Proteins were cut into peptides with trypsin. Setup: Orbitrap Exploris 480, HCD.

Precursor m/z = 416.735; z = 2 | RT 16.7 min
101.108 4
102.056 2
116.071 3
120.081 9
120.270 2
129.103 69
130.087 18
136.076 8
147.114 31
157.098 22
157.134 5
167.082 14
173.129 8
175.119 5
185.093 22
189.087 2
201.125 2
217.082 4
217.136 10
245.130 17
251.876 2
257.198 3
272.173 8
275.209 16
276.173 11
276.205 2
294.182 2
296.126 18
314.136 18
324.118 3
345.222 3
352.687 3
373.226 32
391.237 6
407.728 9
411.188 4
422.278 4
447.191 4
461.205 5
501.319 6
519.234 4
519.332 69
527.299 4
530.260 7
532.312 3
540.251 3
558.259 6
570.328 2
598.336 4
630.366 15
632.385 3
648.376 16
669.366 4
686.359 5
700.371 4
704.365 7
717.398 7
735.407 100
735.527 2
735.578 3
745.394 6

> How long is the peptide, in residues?
The peptide has 7 residues.

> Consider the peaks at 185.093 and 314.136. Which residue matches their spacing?
The interval measures 129.043 and matches glutamate (E), residue mass 129.043.

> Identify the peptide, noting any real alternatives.
PSEPFKK
Probability correct: 99%
Lower-ranked matches: nothing close

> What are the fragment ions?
[(147.114, "y1"), (275.209, "y2"), (422.278, "y3"), (519.332, "y4"), (648.376, "y5"), (735.407, "y6"), (185.093, "b2"), (314.136, "b3"), (411.188, "b4"), (558.259, "b5"), (686.359, "b6"), (129.103, "y1-H2O"), (130.087, "y1-NH3"), (257.198, "y2-H2O"), (501.319, "y4-H2O"), (630.366, "y5-H2O"), (717.398, "y6-H2O"), (167.082, "b2-H2O"), (296.126, "b3-H2O"), (540.251, "b5-H2O"), (157.098, "a2"), (530.260, "a5"), (407.728, "precursor-H2O(2+)"), (189.087, "int(SE-CO)"), (217.082, "int(SE)"), (217.136, "int(PF-CO)"), (245.130, "int(PF)"), (276.173, "int(FK)"), (373.226, "int(PFK)"), (461.205, "int(SEPF)"), (101.108, "imm K"), (102.056, "imm E"), (120.081, "imm F")]

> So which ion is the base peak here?
The ion y6 gives the peak at m/z 735.407; it corresponds to the last 6 residues (SEPFKK), charge 1+.